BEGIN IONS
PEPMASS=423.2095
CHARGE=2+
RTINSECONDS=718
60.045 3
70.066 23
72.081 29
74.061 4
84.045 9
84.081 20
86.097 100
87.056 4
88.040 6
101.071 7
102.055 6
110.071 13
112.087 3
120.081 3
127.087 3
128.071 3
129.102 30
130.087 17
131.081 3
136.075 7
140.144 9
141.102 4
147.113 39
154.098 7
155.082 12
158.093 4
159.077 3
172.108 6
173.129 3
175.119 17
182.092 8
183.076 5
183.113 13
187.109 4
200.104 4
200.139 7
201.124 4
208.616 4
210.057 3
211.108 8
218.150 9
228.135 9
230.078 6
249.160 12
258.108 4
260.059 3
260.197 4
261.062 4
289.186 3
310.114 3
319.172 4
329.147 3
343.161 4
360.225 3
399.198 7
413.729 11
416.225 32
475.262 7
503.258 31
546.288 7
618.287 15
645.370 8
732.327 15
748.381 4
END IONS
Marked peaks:
mz,ion
175.119,y1
319.172,y3
416.225,y4
208.616,y4 2+
503.258,y5
618.287,y6
732.327,y7
228.135,b2
343.161,b3
158.093,y1-NH3
399.198,y4-NH3
200.104,y4-NH3 2+
211.108,b2-NH3
200.139,a2
127.087,internal PG-CO
155.082,internal PG
230.078,internal ND
329.147,internal SPGS
60.045,imm. S
70.066,imm. P
86.097,imm. L/I
87.056,imm. N
88.040,imm. D
112.087,imm. R-NH3
Peptide: LNDSPGSR
How sure: very high
Mass error: +0.7 ppm
From protein: SHSP domain-containing protein (hsp-43, B0M0L8)
Residues: 247-254
Species: Caenorhabditis elegans
Order not shown by the fragments: G6-S7

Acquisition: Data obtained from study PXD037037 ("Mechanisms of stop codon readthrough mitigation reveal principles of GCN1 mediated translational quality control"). The study covers Caenorhabditis elegans and Homo sapiens. Cleaved with trypsin. Spectra were recorded on Q Exactive HF using HCD fragmentation.